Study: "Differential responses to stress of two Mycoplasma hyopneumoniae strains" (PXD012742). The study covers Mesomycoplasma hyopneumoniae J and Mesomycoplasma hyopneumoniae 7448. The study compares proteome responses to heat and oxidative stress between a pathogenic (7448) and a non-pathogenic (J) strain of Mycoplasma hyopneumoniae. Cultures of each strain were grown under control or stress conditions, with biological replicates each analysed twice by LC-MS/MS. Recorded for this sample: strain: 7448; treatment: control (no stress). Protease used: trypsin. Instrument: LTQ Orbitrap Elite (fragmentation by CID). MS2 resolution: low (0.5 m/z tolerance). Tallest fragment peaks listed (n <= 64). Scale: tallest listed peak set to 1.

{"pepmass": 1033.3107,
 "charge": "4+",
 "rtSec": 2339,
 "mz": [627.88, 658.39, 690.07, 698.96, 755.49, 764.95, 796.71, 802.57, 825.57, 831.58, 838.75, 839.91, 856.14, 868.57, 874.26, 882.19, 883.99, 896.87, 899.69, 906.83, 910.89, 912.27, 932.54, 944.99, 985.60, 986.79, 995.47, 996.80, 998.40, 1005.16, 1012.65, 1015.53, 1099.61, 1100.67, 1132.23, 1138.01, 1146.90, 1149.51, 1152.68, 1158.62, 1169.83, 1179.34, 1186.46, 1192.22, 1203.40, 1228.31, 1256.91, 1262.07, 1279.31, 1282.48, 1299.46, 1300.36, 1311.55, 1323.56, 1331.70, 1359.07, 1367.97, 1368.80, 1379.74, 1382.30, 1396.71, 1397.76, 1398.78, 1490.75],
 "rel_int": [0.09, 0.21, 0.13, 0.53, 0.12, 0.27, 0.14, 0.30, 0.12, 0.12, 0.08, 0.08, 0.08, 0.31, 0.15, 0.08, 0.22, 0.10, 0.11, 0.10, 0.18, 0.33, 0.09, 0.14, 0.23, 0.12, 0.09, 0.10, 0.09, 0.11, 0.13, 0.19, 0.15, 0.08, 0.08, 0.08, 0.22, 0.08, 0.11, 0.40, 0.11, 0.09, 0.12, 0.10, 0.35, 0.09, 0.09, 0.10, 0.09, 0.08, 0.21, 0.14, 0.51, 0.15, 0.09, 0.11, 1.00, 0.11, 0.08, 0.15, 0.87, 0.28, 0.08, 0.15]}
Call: EKLVTQQVQNVDPKQSEILNISEIPAENPTETPIISK
Match probability: 0.90
Alternative assignments: -
Mods: none; Molecular formula: C180H301N47O63; Theoretical neutral mass: 4129.1794 Da; Backbone bonds with an ion: 10 of 36; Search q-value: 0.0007; Protein: Small ribosomal subunit protein uS2 (rpsB, Q4AAW8); Protein positions: 2-38; Taxon: Mesomycoplasma hyopneumoniae; Neutral mass: 4129.214 Da
What each peak is: y(6) 658.39, y(9) 985.60, y(10) 1099.61, y(12) 1299.46, y(13) 1396.71, y(13)^2 698.96, y(14)^2 755.49, b(15)^2 868.57, b(20)^2 1146.90, b(20)^3 764.95, b(21)^2 1203.40, b(21)^3 802.57, b(23)^2 1311.55, b(24)^2 1367.97, b(31)^3 1158.62, b(32)^3 1192.22, y(12)-NH3 1282.48, y(13)-NH3 1379.74, b(24)^3 or b(16)^2 912.27, y(23)^2 or b(34)^3 1262.07, y(9)+i 986.79, y(10)+i 1100.67, y(12)+i 1300.36, y(13)+i 1397.76